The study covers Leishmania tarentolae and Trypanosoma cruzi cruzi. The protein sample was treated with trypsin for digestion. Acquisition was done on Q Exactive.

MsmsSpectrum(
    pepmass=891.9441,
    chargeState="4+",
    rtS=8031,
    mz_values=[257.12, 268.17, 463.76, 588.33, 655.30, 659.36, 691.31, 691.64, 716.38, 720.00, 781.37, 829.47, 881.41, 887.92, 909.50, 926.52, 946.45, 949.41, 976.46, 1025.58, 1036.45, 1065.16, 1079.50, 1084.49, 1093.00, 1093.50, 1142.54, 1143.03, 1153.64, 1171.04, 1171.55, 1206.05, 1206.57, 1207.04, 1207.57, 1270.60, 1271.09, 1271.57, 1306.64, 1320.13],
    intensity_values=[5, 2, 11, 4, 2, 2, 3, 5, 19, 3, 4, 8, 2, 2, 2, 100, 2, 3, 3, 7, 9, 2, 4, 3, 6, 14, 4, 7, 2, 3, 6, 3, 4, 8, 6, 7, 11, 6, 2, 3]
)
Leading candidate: GKGGSMHMYSVKNNFFGGN(+0.98)GIVGAQVPIGAGLGWR, probability 0.55; GKGGSMHMYSVKN(+0.98)NFFGGNGIVGAQVPIGAGLGWR, probability 0.15; GKGGSMHMYSVKNN(+0.98)FFGGNGIVGAQVPIGAGLGWR, probability 0.15; none of these, probability 0.15
Observed mass: 3563.747 Da
Assigned peaks under the best match: {"y9": 926.52, "y7": 716.38, "b21++ isotope": 1093.50, "y9++": 463.76, "y8": 829.47, "b22++ isotope": 1143.03, "y10": 1025.58, "b25++": 1270.60, "b23++ isotope": 1171.55, "b21++": 1093.00, "b20+++ isotope": 691.64, "int(GAQ)": 257.12, "b22++": 1142.54, "b24++": 1206.57, "y5": 588.33, "b26++": 1320.13, "b20+++": 691.31, "b9": 949.41, "b21-NH3++": 1084.49, "b23++": 1171.04, "y11": 1153.64, "y6": 659.36, "b7": 655.30, "int(PIG)": 268.17, "y9-NH3": 909.50}